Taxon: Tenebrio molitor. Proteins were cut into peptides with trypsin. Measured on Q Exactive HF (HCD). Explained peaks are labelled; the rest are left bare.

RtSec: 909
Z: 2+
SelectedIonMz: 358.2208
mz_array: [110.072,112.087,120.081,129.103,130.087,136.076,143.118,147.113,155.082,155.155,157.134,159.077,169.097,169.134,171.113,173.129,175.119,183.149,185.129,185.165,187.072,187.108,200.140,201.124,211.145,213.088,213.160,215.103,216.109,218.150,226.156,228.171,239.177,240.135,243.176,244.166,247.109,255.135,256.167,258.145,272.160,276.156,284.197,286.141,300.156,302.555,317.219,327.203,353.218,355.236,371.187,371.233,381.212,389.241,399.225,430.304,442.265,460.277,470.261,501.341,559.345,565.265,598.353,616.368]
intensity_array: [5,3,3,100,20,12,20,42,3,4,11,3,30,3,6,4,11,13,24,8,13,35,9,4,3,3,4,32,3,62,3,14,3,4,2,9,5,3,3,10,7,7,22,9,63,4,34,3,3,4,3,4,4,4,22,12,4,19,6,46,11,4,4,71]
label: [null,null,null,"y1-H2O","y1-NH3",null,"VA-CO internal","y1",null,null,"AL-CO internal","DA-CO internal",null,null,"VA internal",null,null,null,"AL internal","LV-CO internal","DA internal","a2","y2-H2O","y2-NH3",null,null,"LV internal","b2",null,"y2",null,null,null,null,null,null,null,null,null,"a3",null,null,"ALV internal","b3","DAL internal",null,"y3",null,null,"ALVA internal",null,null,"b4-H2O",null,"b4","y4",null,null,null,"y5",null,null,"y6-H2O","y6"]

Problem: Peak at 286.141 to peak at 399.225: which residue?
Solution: The residue matching the gap of 113.084 is leucine or isoleucine (L/I), residue mass 113.084.

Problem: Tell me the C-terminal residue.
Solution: Lysine, K.

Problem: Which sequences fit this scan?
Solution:
1. VDALVAK: 99%